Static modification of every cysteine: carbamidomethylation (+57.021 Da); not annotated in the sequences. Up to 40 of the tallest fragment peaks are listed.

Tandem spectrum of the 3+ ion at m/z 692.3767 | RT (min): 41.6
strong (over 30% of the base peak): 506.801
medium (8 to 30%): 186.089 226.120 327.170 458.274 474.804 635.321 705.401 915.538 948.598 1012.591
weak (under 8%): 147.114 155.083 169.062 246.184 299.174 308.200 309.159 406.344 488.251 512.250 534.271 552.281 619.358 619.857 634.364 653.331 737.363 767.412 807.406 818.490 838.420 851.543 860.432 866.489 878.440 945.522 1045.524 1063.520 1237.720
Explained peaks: 147.11 [y1] | 246.18 [y2] | 634.36 [y6] | 705.40 [y7] | 818.49 [y8] | 915.54 [y9] | 458.27 [y9^2] | 1012.59 [y10] | 506.80 [y10^2] | 619.36 [y13^2] | 945.52 [y21^2] | 186.09 [b2] | 512.25 [b6] | 737.36 [b9] | 838.42 [b10] | 1063.52 [b13] | 851.54 [y9-CH4SO] | 948.60 [y10-CH4SO] | 474.80 [y10-CH4SO^2] | 169.06 [b2-NH3] | 1045.52 [b13-H2O] | 155.08 [int. PG] | 226.12 [int. QP] | 308.20 [int. PPL] | 327.17 [int. PGTA] | 619.86 [y13^2+i]
Candidate peptides:
* GQPGTAPAGTPGAPPLAGM(ox)AIVK: 0.99
Modifications: oxidation on M19; Elemental formula: C91H151N25O28S; Mass error: +9.7 ppm; Explained intensity: 80%; Cleavages seen: 11 of 22; Protein's organism: Homo sapiens; Neutral mass: 2074.108 Da; Residues whose order the peaks leave open: G1-Q2, P3-A6, P7-G9, P11-A13, G18-I21

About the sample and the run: Source species: Homo sapiens. Fragmentation was carried out by HCD.